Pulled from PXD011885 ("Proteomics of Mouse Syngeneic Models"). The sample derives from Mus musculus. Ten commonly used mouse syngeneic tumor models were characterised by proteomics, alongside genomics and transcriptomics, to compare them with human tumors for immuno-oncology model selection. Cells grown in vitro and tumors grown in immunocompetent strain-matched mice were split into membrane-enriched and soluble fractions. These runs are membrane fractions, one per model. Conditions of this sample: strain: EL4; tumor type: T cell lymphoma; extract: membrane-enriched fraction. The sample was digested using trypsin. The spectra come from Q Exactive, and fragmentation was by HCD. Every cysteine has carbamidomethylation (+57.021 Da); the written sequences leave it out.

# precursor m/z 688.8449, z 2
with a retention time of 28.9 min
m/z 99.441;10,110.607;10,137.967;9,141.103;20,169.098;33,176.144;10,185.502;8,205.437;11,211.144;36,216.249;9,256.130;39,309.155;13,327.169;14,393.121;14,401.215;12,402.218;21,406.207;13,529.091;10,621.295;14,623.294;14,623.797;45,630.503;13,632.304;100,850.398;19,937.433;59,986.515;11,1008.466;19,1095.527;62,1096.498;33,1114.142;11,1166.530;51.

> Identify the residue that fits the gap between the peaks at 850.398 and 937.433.
Peak-to-peak difference 87.035; matches serine (S), residue mass 87.032.

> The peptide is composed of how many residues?
Length: 14 residues.

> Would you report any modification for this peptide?
Nope.

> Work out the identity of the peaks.
141.103 internal-PA-CO, 169.098 internal-PA, 211.144 b2, 256.130 internal-PAS, 327.169 internal-PASA, 406.207 y4, 621.295 y6, 623.294 y13-H2O++, 623.797 y13-NH3++, 632.304 y13++, 850.398 y8, 937.433 y9, 1008.466 y10, 1166.530 y12

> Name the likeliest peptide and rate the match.
IPASASTQSQGSSR [99%]